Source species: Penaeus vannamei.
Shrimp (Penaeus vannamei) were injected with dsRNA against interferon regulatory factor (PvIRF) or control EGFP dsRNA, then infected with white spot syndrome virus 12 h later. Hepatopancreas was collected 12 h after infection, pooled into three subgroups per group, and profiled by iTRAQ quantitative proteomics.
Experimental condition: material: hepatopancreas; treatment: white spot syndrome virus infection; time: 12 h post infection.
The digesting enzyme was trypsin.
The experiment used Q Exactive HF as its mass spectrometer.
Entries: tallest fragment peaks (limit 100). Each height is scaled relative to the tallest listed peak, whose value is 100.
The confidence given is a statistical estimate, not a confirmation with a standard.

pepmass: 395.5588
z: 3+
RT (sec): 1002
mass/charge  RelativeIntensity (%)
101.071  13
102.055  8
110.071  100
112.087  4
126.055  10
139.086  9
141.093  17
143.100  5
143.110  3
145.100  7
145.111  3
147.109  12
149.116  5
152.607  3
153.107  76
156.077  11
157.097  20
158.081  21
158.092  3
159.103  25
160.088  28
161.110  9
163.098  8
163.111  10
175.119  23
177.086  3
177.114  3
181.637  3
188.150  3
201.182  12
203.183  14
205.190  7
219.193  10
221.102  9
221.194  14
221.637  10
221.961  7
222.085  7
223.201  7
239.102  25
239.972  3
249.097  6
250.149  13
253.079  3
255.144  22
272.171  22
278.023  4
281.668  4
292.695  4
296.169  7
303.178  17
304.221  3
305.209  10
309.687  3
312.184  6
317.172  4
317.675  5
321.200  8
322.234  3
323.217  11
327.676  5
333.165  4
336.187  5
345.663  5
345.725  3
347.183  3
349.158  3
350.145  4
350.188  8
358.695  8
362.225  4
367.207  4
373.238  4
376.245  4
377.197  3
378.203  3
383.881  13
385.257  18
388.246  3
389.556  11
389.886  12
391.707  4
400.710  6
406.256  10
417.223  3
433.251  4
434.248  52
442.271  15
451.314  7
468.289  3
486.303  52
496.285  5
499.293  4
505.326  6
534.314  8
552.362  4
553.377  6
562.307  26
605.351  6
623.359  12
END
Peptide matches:
  [iTRAQ8plex]-EQHTLPR: confident, 99%
Mods: an iTRAQ 8-plex tag on the N-terminus
Elemental formula: C44[13C]7H85N16[15N]O15
Calculated monoisotopic mass: 1183.6616 Da
Error: -5.9 ppm
Explained intensity: 42%
Cleavages seen: 6 of 6
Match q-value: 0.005
Precursor neutral mass: 1183.655 Da
Termini: one end was not made by the enzyme
Residues the ladder does not order: none
Fragment ions: 101.071 (imm Q) | 102.055 (imm E) | 110.071 (imm H) | 112.087 (imm R-NH3) | 158.092 (y1-NH3) | 175.119 (y1) | 255.144 (y2-NH3) | 272.171 (y2) | 303.178 (y5-H2O^2+) | 305.209 (whole tag) | 312.184 (y5^2+) | 350.188 (b3^2+) | 367.207 (y6-H2O^2+) | 385.257 (y3) | 389.556 (p-H2O^3+) | 389.886 (p-NH3^3+) | 391.707 (b4-H2O^2+) | 400.710 (b4^2+) | 406.256 (a1) | 434.248 (b1) | 468.289 (y4-H2O) | 486.303 (y4) | 534.314 (a2) | 562.307 (b2) | 605.351 (y5-H2O) | 623.359 (y5)